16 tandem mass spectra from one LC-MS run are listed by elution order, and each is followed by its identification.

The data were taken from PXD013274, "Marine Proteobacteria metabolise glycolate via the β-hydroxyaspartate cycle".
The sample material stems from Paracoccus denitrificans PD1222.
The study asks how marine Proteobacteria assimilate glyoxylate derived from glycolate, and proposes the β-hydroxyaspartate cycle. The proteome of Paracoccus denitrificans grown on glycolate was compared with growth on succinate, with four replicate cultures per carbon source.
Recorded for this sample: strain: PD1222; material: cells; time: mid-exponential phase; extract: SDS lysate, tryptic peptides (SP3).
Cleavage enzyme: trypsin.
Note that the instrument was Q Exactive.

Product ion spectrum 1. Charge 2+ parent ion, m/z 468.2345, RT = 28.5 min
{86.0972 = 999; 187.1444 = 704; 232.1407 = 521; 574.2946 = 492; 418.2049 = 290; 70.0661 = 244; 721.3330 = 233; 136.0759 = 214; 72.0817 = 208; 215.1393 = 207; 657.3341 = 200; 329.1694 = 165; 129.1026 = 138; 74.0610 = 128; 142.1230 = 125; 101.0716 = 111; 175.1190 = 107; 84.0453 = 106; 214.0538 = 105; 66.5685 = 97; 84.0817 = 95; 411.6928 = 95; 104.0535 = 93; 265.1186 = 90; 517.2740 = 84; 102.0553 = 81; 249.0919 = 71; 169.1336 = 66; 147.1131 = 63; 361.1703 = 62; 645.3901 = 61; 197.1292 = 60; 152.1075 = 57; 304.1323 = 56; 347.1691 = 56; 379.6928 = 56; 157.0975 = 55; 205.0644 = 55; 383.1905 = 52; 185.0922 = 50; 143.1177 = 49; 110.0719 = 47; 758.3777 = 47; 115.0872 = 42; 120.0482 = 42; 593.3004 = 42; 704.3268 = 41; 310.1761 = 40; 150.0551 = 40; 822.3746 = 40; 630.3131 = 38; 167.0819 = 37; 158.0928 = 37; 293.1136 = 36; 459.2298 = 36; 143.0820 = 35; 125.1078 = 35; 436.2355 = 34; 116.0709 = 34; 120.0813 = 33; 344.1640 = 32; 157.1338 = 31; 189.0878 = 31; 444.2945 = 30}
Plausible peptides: {"LTM[Oxidation]GVADGR": "99%"}
Ions assigned: imm(V) (72.0817); imm(T) (74.0610); imm(L/I) (86.0972); imm(M) (104.0535); int GV-CO (129.1026); int GV (157.0975); y1-NH3 (158.0928); y1 (175.1190); a2 (187.1444); b2-H2O (197.1292); int M[Oxidation]G (205.0644); b2 (215.1393); y2 (232.1407); int TM[Oxidation] (249.0919); int M[Oxidation]GV (304.1323); y7-CH4SO++ (329.1694); b3-H2O (344.1640); y3 (347.1691); y7++ (361.1703); y8-CH4SO++ (379.6928); y8++ (411.6928); y4 (418.2049); precursor-CH4SO++ (436.2355); precursor-H2O++ (459.2298); y5 (517.2740); y6 (574.2946); y7-CH4SO (657.3341); b7 (704.3268); y7 (721.3330); y8-CH4SO (758.3777); y8 (822.3746)

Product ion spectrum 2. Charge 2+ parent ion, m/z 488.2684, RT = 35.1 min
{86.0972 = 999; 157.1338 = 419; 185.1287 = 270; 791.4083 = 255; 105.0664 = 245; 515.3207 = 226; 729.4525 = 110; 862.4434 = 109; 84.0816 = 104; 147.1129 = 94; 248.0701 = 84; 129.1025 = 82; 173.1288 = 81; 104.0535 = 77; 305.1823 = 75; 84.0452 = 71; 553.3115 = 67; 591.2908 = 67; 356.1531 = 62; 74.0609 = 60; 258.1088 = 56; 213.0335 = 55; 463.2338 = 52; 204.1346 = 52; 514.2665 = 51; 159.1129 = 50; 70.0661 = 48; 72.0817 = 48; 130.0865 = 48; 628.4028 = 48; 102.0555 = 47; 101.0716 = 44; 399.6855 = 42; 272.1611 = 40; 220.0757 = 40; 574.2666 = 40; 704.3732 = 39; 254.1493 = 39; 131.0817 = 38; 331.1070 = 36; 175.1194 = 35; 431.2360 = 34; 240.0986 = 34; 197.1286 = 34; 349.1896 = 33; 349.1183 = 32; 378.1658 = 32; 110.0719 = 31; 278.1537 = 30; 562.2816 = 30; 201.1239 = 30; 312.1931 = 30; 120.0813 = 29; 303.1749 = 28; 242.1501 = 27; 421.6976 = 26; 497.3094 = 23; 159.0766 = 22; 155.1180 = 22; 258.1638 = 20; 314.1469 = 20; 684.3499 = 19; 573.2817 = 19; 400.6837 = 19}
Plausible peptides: {"LASLQNAMK": "99%"}
Ions assigned: imm(Q-NH3) (84.0452); imm(K-NH3) (84.0816); imm(L/I) (86.0972); imm(Q) (101.0716); imm(M) (104.0535); y1-H2O (129.1025); y1-NH3 (130.0865); int AS-CO (131.0817); y1 (147.1129); a2 (157.1338); int AS (159.0766); int SL-CO (173.1288); b2 (185.1287); int SL (201.1239); int LQ (242.1501); b3-H2O (254.1493); b3 (272.1611); y2 (278.1537); int QNA (314.1469); y3 (349.1896); y4 (463.2338); y5-NH3 (574.2666); y5 (591.2908); y6 (704.3732); y7 (791.4083); y8 (862.4434)

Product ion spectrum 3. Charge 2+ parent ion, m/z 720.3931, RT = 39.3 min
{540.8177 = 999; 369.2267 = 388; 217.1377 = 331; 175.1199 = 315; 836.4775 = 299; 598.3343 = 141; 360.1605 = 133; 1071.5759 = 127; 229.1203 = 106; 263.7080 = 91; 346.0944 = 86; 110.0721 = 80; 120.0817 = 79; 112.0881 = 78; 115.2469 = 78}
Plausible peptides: {"LMDAGVTINRPPR": "90%"}
Ions assigned: imm(R-NH3) (112.0881); y1 (175.1199); a2 (217.1377); b3 (360.1605); y3 (369.2267); y10++ (540.8177); y11++ (598.3343); y7-NH3 (836.4775); b10 (1071.5759)

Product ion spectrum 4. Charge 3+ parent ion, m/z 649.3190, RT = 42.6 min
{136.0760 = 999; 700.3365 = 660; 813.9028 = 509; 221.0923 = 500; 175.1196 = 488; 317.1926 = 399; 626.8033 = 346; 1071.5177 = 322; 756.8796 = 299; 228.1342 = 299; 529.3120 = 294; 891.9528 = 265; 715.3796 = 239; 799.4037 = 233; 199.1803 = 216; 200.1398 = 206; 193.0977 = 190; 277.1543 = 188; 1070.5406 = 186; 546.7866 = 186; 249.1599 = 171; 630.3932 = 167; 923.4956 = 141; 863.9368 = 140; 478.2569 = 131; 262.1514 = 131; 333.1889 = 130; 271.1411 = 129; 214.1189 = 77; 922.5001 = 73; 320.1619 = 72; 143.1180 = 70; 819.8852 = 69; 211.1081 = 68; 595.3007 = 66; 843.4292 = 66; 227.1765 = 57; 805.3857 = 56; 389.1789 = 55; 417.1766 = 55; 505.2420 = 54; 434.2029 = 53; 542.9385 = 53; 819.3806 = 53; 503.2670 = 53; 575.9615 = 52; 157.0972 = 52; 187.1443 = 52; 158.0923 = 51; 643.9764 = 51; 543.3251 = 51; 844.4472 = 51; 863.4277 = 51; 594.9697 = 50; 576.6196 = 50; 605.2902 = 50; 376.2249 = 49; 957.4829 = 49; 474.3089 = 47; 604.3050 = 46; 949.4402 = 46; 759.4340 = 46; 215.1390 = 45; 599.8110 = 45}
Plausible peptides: {"YGVNLFC[Carbamidomethyl]HRPAQADAAR": "99%"}
Ions assigned: imm(Y) (136.0760); int GV (157.0972); y1-NH3 (158.0923); y1 (175.1196); a2 (193.0977); int NL-CO (200.1398); int VN (214.1189); b2 (221.0923); int NL (228.1342); int GVN (271.1411); y3 (317.1926); b3 (320.1619); b4-NH3 (417.1766); b4 (434.2029); y9++ (478.2569); y5 (503.2670); y14+++ (542.9385); y10++ (546.7866); y15+++ (575.9615); y16+++ (594.9697); y16+++ isotope (595.3007); y11++ (626.8033); y12++ (700.3365); y13++ (756.8796); y8 (799.4037); y14-NH3++ (805.3857); y14++ (813.9028); y15++ (863.4277); y16++ (891.9528)

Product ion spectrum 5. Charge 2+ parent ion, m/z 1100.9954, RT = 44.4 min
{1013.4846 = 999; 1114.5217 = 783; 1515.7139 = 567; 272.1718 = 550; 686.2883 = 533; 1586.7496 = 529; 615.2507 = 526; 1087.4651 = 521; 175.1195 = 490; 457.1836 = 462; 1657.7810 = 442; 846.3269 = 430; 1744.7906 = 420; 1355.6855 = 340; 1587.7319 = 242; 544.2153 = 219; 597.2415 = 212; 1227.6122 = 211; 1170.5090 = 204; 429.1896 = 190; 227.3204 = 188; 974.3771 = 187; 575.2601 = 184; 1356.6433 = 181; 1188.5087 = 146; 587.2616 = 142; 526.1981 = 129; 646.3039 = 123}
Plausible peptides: {"GFDHSAAC[Carbamidomethyl]GAITPAAQAGPMDR": "99%"}
Ions assigned: y1 (175.1195); a4 (429.1896); b4 (457.1836); b5-H2O (526.1981); b5 (544.2153); y5 (575.2601); a6 (587.2616); b6-H2O (597.2415); b6 (615.2507); y6 (646.3039); b7 (686.2883); b8 (846.3269); b10 (974.3771); y10 (1013.4846); b11 (1087.4651); y11 (1114.5217); b12-H2O (1170.5090); b12 (1188.5087); y12 (1227.6122); y14 (1355.6855); y15 (1515.7139); y16 (1586.7496); y17 (1657.7810); y18 (1744.7906)

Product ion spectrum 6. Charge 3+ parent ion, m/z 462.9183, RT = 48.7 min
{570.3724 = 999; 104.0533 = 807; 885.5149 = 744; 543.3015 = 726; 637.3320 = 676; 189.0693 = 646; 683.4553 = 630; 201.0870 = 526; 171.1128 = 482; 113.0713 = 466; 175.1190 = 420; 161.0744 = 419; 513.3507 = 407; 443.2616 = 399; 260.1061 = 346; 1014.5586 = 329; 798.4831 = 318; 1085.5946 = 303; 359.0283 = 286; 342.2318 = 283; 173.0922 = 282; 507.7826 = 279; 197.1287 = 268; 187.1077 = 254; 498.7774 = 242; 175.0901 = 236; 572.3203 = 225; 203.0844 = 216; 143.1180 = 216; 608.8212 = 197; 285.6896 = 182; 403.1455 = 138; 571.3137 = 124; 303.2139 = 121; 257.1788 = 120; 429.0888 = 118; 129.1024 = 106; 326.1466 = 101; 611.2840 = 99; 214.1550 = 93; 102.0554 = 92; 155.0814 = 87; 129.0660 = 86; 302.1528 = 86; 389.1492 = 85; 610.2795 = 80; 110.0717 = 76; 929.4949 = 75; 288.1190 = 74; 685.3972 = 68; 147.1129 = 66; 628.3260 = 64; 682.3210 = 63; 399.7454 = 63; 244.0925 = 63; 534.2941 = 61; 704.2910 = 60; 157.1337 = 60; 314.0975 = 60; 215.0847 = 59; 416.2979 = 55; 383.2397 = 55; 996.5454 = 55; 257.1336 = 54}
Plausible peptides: {"IGMAESDLGPLKR": "99%"}
Ions assigned: imm(E) (102.0554); imm(M) (104.0533); a2 (143.1180); int GP (155.0814); int GM-CO (161.0744); b2 (171.1128); int AE-CO (173.0922); int MA-CO (175.0901); y1 (175.1190); int GM (189.0693); int AE (201.0870); int MA (203.0844); y4++ (257.1788); int GMA (260.1061); y5++ (285.6896); int AES (288.1190); b3 (302.1528); y2 (303.2139); y6++ (342.2318); int GMAE (389.1492); y7++ (399.7454); int AESD (403.1455); y3 (416.2979); y8++ (443.2616); y9-H2O++ (498.7774); y9++ (507.7826); y4 (513.3507); y10-H2O++ (534.2941); y10++ (543.3015); y5 (570.3724); y11++ (608.8212); y12-H2O++ (628.3260); y12++ (637.3320); y6 (683.4553); b7 (704.2910); y7 (798.4831); y8 (885.5149); y9-H2O (996.5454); y9 (1014.5586); y10 (1085.5946)

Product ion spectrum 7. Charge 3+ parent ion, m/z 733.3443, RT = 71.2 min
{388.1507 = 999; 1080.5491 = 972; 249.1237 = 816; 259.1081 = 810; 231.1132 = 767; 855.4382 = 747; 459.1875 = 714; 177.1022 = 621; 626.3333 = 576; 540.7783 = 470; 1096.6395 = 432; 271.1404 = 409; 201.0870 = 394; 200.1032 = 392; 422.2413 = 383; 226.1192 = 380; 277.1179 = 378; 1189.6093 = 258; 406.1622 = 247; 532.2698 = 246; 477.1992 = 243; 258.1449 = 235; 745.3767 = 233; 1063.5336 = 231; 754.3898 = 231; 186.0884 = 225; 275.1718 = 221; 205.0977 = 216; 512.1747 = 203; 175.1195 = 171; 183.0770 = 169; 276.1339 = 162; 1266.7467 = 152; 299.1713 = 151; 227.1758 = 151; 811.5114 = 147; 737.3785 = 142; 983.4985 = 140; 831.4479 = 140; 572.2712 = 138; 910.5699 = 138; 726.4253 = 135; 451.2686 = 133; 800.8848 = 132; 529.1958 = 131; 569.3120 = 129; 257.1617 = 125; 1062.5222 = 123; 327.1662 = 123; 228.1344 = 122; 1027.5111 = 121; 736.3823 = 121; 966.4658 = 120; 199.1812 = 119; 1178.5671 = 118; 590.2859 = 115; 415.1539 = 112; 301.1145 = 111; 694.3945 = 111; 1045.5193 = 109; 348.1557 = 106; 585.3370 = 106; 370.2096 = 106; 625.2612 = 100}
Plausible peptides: {"EFEAINADNNPQTQGFFQK": "99%"}
Ions assigned: int GF-CO (177.1022); int EA-H2O (183.0770); int NA (186.0884); int EA (201.0870); int GF (205.0977); int PQ (226.1192); int IN (228.1344); a2 (249.1237); y2-H2O (257.1617); y2-NH3 (258.1449); b2-H2O (259.1081); y2 (275.1718); int FQ (276.1339); b2 (277.1179); int AIN (299.1713); int NAD (301.1145); int PQT (327.1662); int FEA (348.1557); int AINA (370.2096); b3-H2O (388.1507); b3 (406.1622); y3 (422.2413); b4-H2O (459.1875); b4 (477.1992); y9-NH3++ (532.2698); y9++ (540.7783); y4 (569.3120); b5-H2O (572.2712); b5 (590.2859); y5 (626.3333); y6 (754.3898); y7 (855.4382); y8-NH3 (966.4658); y8 (983.4985); y9 (1080.5491)

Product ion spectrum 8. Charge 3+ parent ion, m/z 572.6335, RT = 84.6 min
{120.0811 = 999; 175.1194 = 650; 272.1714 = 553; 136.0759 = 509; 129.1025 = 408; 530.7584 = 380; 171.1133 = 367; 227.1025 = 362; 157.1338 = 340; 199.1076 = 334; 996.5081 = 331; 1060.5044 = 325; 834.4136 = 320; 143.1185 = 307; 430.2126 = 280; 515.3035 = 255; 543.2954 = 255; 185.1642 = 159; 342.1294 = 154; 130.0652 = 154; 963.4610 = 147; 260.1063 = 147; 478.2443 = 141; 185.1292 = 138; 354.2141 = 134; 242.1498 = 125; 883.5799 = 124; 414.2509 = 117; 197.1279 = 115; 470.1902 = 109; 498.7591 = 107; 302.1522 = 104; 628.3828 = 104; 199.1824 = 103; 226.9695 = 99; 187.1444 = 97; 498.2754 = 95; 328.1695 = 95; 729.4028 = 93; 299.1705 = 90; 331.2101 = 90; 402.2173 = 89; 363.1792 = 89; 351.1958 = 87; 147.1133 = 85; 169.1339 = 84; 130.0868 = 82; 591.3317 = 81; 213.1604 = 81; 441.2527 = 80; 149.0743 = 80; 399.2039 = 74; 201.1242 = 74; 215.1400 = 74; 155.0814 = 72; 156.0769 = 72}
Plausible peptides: {"LGAMGLIPEDQIM[Oxidation]GVR": "99%"}
Ions assigned: a2 (143.1185); b2 (171.1133); y1 (175.1194); b3 (242.1498); int GAM (260.1063); int MGL (302.1522); y3 (331.2101); int PED (342.1294); a5 (402.2173); b5 (430.2126); int PEDQ (470.1902); y4 (478.2443); y9-CH4SO++ (498.7591); a6 (515.3035); y9++ (530.7584); b6 (543.2954); y5 (591.3317); y7 (834.4136); y8 (963.4610); y9-CH4SO (996.5081); y9 (1060.5044)

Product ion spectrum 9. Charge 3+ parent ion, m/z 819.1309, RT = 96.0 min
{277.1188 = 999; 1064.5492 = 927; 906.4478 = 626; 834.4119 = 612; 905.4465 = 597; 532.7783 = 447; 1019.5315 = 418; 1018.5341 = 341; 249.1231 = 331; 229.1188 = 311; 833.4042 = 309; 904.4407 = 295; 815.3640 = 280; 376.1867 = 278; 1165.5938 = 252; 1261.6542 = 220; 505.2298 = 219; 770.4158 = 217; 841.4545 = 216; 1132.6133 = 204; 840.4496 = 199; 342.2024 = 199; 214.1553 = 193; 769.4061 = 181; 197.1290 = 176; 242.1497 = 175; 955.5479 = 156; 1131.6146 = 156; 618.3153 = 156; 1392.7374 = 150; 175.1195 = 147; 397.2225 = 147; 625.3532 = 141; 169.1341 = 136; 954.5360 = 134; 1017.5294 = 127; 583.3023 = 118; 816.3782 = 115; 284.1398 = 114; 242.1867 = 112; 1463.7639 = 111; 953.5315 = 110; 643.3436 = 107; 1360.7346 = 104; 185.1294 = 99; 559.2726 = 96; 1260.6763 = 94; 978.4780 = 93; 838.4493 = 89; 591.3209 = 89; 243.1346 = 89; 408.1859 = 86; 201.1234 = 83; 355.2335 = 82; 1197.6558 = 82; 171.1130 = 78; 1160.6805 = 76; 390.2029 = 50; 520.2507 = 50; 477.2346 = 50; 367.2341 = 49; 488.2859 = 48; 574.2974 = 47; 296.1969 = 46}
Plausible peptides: {"QILKPWLLAGGLTPENVHEAIR": "90%"}
Ions assigned: y1 (175.1195); a2 (214.1553); b2 (242.1497); b3 (355.2335); int PWL (397.2225); y4 (488.2859); y9++ (532.7783); y10-H2O++ (574.2974); y10++ (583.3023); y7 (838.4493); y9 (1064.5492); b21-NH3++ (1132.6133); b11-NH3 (1160.6805); y10 (1165.5938); y11-H2O (1260.6763); y11-NH3 (1261.6542); y13 (1392.7374); y14 (1463.7639)
Further peaks fit a co-eluting peptide: FEVELIAPIAM[Oxidation]EEK/2 at m/z 817.92, with b2 (277.1188); b3 (376.1867); b4 (505.2298); b5 (618.3153); y7 (833.4042); y8 (904.4407); y9 (1017.5294)

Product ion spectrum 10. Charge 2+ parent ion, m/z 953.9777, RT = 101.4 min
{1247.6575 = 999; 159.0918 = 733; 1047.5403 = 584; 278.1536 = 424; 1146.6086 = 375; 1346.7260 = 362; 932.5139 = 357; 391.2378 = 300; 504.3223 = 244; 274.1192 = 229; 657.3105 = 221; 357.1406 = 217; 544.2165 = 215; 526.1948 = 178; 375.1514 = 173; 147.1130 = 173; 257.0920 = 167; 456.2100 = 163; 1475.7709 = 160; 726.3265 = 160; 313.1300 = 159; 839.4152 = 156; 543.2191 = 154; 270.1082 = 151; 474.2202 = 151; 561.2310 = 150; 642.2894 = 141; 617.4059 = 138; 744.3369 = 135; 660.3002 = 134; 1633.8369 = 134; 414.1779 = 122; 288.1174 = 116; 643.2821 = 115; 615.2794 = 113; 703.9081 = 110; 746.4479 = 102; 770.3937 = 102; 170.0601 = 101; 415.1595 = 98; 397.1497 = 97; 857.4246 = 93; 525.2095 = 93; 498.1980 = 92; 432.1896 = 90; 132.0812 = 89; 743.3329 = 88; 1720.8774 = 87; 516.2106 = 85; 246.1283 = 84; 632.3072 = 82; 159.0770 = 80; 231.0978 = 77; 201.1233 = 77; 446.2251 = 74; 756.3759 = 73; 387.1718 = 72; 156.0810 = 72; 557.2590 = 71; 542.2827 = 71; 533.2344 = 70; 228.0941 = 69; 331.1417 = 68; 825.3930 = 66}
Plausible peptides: {"WSGTEVTVDGEELLIMK": "99%"}
Ions assigned: y1 (147.1130); int GT (159.0770); imm(W) (159.0918); int VT (201.1233); int TE (231.0978); int GTE-H2O (270.1082); b2 (274.1192); y2 (278.1536); int GTE (288.1174); b3-H2O (313.1300); b3 (331.1417); int SGTE (375.1514); y3 (391.2378); b4-H2O (414.1779); b4 (432.1896); y4 (504.3223); a5 (533.2344); b5-H2O (543.2191); b5 (561.2310); y5 (617.4059); a6 (632.3072); b6-H2O (642.2894); b6 (660.3002); b7-H2O (743.3329); y6 (746.4479); y8 (932.5139); y9 (1047.5403); y10 (1146.6086); y11 (1247.6575); y12 (1346.7260); y13 (1475.7709); y15 (1633.8369); y16 (1720.8774)

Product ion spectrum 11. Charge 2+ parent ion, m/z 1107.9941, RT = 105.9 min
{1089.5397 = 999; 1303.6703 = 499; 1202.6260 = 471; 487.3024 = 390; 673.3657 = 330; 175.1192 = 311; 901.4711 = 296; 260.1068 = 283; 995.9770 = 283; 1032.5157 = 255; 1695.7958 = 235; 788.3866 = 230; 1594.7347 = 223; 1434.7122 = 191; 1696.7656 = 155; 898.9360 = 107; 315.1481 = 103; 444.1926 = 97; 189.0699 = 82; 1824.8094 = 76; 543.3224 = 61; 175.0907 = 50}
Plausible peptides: {"AMGMETC[Carbamidomethyl]MTLGMLDADQALR": "90%"}
Ions assigned: a2 (175.0907); y1 (175.1192); int MG (189.0699); b3 (260.1068); y4 (487.3024); y6 (673.3657); y7 (788.3866); y8 (901.4711); y9 (1032.5157); y10 (1089.5397); y11 (1202.6260); y12 (1303.6703); y13 (1434.7122); y14 (1594.7347); y15 (1695.7958); y16 (1824.8094)

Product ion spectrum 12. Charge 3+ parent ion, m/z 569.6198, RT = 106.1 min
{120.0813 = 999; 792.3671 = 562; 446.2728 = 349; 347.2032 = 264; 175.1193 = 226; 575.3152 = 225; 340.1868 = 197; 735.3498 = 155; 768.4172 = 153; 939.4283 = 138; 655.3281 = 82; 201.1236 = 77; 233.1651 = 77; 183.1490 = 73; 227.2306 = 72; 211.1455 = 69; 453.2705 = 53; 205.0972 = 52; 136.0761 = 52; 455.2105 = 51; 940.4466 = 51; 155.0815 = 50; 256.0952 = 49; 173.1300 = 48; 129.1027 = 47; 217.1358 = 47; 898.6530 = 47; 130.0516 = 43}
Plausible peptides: {"VTDPLELFGC[Carbamidomethyl]EVTAR": "99%"}
Ions assigned: imm(F) (120.0813); a2 (173.1300); y1 (175.1193); int PL-CO (183.1490); b2 (201.1236); int FG (205.0972); int PL (211.1455); int PLE (340.1868); y3 (347.2032); y4 (446.2728); int PLEL (453.2705); int DPLE (455.2105); y5 (575.3152); b6 (655.3281); y6 (735.3498); b7 (768.4172); y7 (792.3671); y8 (939.4283)

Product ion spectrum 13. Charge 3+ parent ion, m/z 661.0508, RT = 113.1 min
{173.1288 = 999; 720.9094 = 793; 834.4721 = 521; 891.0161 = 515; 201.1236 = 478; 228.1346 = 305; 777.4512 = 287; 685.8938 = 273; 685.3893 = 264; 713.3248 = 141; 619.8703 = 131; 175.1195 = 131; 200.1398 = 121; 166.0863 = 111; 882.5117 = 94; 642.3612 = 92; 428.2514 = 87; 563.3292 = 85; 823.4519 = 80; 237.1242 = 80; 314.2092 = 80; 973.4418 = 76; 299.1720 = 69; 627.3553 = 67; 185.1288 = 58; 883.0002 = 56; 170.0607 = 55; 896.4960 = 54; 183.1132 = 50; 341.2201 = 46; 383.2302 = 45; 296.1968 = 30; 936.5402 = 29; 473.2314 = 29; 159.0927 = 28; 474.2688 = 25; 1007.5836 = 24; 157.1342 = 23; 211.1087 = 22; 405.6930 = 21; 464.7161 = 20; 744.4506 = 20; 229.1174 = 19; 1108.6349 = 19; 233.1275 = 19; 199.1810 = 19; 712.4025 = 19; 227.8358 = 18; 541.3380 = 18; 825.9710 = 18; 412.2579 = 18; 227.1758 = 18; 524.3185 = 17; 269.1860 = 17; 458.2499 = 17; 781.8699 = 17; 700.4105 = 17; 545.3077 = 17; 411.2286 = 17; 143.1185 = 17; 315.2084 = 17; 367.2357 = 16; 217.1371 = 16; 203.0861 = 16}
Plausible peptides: {"SILNIAMLTALGRPNQLR": "99%"}
Ions assigned: int IA-CO (157.1342); a2 (173.1288); y1 (175.1195); b2-H2O (183.1132); int IA (185.1288); int IL-CO (199.1810); int LN-CO (200.1398); b2 (201.1236); int AM (203.0861); int IL (227.1758); int LN (228.1346); b3-H2O (296.1968); int NIA (299.1720); b3 (314.2092); int ILN (341.2201); b4-NH3 (411.2286); int LNIA (412.2579); b4 (428.2514); b5 (541.3380); y10++ (563.3292); y11++ (619.8703); y5 (627.3553); y12++ (685.3893); y12++ isotope (685.8938); y13-NH3++ (712.4025); y13++ (720.9094); y14++ (777.4512); y7-NH3 (823.4519); y15++ (834.4721); y16++ (891.0161); y8-NH3 (936.5402); y9-NH3 (1007.5836)

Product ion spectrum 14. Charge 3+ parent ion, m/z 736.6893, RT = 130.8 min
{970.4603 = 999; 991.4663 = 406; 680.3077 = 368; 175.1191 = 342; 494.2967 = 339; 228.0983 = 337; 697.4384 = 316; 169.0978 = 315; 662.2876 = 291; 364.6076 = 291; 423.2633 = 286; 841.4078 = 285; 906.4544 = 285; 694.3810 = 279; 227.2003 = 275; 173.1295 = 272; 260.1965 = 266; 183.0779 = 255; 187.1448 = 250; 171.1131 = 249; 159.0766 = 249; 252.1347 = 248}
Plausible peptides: {"TGSAFYAPATSAIEM[Oxidation]AEAYLK": "90%"}
Ions assigned: b2 (159.0766); int AP (169.0978); b3-H2O (228.0983); y2 (260.1965); y3 (423.2633); y4 (494.2967); b7-H2O (680.3077); y6 (694.3810); y7 (841.4078); y8-CH4SO (906.4544); y8 (970.4603)

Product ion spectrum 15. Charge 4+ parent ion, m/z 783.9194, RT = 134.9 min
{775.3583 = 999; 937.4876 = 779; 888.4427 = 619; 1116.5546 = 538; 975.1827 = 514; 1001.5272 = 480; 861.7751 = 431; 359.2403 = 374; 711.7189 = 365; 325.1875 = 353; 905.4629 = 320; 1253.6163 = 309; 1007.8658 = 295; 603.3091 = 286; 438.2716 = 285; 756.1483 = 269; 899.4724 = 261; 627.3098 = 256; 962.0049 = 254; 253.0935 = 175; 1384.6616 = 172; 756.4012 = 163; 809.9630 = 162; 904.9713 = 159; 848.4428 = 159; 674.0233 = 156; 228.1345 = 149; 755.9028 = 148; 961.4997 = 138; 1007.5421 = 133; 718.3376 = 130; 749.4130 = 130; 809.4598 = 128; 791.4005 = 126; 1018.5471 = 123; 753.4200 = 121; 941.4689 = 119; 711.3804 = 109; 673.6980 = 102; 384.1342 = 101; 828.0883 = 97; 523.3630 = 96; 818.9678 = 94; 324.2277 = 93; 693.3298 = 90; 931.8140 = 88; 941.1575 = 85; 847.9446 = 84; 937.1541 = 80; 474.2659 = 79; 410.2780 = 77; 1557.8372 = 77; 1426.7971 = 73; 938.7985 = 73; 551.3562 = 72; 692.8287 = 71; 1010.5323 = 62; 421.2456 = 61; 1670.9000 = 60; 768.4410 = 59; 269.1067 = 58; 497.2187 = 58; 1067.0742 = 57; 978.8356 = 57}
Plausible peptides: {"LPINITIRPLAC[Carbamidomethyl]TATIMHDLIGDEDLAR": "90%"}
Ions assigned: int IN (228.1345); int HD (253.0935); int MH (269.1067); b3 (324.2277); int PIN (325.1875); y3 (359.2403); int MHD (384.1342); a4 (410.2780); b4-NH3 (421.2456); b4 (438.2716); y4 (474.2659); int IMHD (497.2187); a5 (523.3630); b5 (551.3562); y5 (603.3091); y11++ (627.3098); y12++ (692.8287); y12++ isotope (693.3298); b19+++ (711.3804); y6 (718.3376); y7 (775.3583); b15-H2O++ (809.4598); b15-H2O++ isotope (809.9630); y8 (888.4427); y25+++ (937.1541); y9 (1001.5272); y10 (1116.5546); y11 (1253.6163); y12 (1384.6616)

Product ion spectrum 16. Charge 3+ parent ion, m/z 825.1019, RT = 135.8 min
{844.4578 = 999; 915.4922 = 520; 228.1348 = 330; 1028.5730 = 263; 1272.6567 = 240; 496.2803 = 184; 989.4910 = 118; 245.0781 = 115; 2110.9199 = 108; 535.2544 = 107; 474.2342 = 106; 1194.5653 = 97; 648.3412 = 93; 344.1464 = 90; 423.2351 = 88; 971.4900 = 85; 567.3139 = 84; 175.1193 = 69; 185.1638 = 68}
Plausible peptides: {"VQYTITDPALVDEIAPVLGEAMK": "90%"}
Ions assigned: b2 (228.1348); int DE (245.0781); int VDE (344.1464); b4-H2O (474.2342); y5 (535.2544); int PVLGEA (567.3139); y6 (648.3412); y8 (844.4578); y9 (915.4922); b9-H2O (971.4900); b9 (989.4910); y10 (1028.5730); y12 (1272.6567)